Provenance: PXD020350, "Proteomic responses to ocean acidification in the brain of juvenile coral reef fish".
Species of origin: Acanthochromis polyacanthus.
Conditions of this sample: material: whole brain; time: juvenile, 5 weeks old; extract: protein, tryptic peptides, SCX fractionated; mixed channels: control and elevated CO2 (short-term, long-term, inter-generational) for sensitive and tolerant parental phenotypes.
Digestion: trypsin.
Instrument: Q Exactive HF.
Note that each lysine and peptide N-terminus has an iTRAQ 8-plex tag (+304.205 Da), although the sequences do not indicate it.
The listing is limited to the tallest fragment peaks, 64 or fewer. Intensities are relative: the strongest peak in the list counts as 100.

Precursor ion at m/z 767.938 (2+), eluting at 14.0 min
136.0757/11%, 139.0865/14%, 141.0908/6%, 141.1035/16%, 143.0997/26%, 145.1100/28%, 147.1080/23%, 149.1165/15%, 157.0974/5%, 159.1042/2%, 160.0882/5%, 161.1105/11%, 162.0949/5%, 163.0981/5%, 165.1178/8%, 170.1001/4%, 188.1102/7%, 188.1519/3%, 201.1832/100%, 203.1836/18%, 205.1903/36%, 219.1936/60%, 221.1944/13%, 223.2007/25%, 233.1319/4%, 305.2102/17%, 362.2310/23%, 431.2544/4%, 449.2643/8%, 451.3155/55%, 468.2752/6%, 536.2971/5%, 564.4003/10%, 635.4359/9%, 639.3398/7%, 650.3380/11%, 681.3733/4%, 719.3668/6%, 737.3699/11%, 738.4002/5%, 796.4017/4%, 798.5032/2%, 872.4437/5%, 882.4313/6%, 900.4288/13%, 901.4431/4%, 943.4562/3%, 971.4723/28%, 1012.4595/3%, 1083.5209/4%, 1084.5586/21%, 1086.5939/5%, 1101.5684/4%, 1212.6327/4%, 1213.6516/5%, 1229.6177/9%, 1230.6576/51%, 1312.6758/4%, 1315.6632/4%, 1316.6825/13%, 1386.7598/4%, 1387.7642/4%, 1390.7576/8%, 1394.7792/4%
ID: GSSNSYAIK 99%
Modifications: only the fixed ones; Formula: C53[13C]14H111N17[15N]2O21; Calculated mass: 1533.8612 Da; Backbone bonds with an ion: 8 of 8; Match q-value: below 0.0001; From protein: Small ribosomal subunit protein uS7 (A0A3Q1FQ00); Protein positions: 182-190; Observed mass: 1533.861 Da; Stretches of unproven order: none
Peak identities: y_1 = 451.3155; y_2 = 564.4003; y_3 = 635.4359; y_4 = 798.5032; y_7 = 1086.5939; b_1 = 362.2310; b_2 = 449.2643; b_3 = 536.2971; b_4 = 650.3380; b_5 = 737.3699; b_6 = 900.4288; b_7 = 971.4723; b_8 = 1084.5586; b_2-H2O = 431.2544; b_5-H2O = 719.3668; b_6-H2O = 882.4313; a_6 = 872.4437; immonium Y = 136.0757; tag ion = 305.2102